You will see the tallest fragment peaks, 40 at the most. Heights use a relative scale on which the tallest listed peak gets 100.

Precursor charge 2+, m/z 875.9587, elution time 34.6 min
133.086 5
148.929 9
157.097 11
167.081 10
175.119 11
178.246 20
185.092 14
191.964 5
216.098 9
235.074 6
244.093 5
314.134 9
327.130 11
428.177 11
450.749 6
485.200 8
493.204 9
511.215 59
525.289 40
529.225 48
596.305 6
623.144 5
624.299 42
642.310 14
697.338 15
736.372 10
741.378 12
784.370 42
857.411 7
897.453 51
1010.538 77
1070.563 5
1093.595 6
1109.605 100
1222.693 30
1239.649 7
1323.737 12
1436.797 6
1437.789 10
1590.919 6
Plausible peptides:
1) (ac)-AAENTIVIISGDHNVR 90%
Modified residues: acetylation on the N-terminus
Precursor mass error: +1.1 ppm
Bonds covered: 11 of 15
Measured neutral mass: 1749.903 Da
Annotation: y1 = 175.119; y4 = 525.289; y6 = 697.338; y7 = 784.370; y8 = 897.453; y9 = 1010.538; y10 = 1109.605; y11 = 1222.693; y12 = 1323.737; y13 = 1437.789; b2 = 185.092; b3 = 314.134; b4 = 428.177; b5 = 529.225; b6 = 642.310; b7 = 741.378; b2-H2O = 167.081; b5-H2O = 511.215; b6-H2O = 624.299; b11-H2O = 1093.595; a2 = 157.097; internal NT = 216.098; internal EN = 244.093

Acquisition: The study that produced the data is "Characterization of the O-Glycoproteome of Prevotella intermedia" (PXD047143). The analysed material came from Prevotella intermedia ATCC 25611 = DSM 20706. Conditions of this sample: strain: ATCC 25611. Protein digestion was performed with trypsin. Source instrument: Orbitrap Fusion Lumos.